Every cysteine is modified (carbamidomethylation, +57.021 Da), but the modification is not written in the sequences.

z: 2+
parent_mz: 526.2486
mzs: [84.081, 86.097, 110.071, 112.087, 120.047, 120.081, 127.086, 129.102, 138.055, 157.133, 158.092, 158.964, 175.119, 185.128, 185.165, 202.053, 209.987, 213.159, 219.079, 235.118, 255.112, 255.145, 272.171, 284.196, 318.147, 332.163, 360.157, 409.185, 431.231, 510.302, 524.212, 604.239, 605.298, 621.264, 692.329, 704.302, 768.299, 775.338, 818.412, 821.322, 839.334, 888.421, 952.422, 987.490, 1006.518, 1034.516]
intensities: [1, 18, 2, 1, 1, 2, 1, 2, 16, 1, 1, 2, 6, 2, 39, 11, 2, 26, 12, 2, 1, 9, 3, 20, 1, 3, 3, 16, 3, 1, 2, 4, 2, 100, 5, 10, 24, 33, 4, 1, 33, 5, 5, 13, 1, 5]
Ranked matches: {"VLAM(ox)PDAM(diox)R": "probable"}
Calculated mass: 1050.4838 Da
Mass error: -1.1 ppm
Intensity explained: 80%
Cleavages seen: 7 of 8
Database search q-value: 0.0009
From protein: Putative S-layer domain protein (NCAV_1577, A0A2K5ASX3)
Residues: 294-302
Measured neutral mass: 1050.483 Da
Labelled peaks: immonium L/I at 86.097, immonium R-17 at 112.087, int. LA-28 at 157.133, y1-17 at 158.092, y1 at 175.119, int. LA at 185.128, a2 at 185.165, b2 at 213.159, int. AM(ox) at 219.079, b3 at 284.196, int. LAM(ox) at 332.163, y3 at 409.185, b4 at 431.231, y4 at 524.212, y5-17 at 604.239, y5 at 621.264, y6-64 at 704.302, y6 at 768.299, y7-64 at 775.338, y7-18 at 821.322, y7 at 839.334, y8-64 at 888.421, y8 at 952.422

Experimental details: organism=Candidatus Nitrosocaldus cavascurensis. Sample conditions: material: cell membrane fraction; medium: freshwater medium with 1 mM ammonium chloride and 1 mM pyruvate; setting: bioreactor batch culture at 68 °C, pH 7.0; extract: n-dodecyl-beta-D-maltoside solubilized membrane proteins, blue-native PAGE gel bands. Cleaved with trypsin. The mass spectrometer was Q Exactive HF. Multiply charged fragments may be listed at their singly charged m/z, since the data were charge-deconvoluted.